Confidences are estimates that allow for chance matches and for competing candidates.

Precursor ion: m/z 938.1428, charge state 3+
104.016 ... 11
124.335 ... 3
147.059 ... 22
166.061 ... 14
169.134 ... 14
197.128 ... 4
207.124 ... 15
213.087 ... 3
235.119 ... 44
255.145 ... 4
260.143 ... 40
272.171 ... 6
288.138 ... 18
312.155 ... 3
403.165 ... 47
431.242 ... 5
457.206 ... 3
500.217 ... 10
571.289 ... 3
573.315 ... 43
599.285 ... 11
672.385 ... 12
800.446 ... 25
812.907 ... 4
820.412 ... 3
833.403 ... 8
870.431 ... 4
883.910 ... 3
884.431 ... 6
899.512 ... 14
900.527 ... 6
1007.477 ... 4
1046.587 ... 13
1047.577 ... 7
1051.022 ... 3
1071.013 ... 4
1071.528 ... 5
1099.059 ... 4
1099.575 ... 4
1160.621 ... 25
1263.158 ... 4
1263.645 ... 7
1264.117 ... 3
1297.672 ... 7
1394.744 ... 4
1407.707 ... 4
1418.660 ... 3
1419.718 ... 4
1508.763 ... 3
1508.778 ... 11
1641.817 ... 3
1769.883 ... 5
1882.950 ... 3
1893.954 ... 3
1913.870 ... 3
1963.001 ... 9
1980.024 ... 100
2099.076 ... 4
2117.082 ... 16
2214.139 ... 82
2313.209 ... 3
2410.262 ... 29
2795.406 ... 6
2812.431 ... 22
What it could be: {"C(pam)LDPVPHPINFGGPHNFVQVPGFPR": "99%"}
Modified residues: propionamide on C1 | Intensity explained: 84% | Backbone bonds with an ion: 17 of 24 | From protein: Contactin-associated protein 1 (Cntnap1, O54991) | Taxon: Mus musculus
Peak identities:
147.059 → a1
169.134 → int. PV-CO
197.128 → int. PV
207.124 → int. PH-CO
213.087 → int. DP
235.119 → int. PH
255.145 → y2-NH3
260.143 → a2
272.171 → y2
288.138 → b2
312.155 → int. DPV
403.165 → b3
431.242 → int. PVPH
500.217 → b4
571.289 → a5
573.315 → y5
599.285 → b5
672.385 → y6
800.446 → y7
833.403 → b7
899.512 → y8
1046.587 → y9
1071.013 → b19 2+
1099.059 → y20-NH3 2+
1160.621 → y10
1263.158 → y23 2+
1297.672 → y11
1394.744 → y12
1508.778 → y14
1769.883 → y16
1963.001 → y18-NH3
1980.024 → y18
2117.082 → y19
2214.139 → y20
2313.209 → y21
2410.262 → y22
2812.431 → precursor

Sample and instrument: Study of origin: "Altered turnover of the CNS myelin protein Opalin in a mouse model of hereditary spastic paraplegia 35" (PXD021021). The sample under study is from Mus musculus. Sample details: material: brain myelin; mixed conditions: wild type and FA2H knockout at 6, 13 and 17 months. For digestion, trypsin was used. Measurements were performed with LTQ Orbitrap Velos as the instrument. Where isotope peaks gave a fragment's charge, it was converted to its singly charged m/z.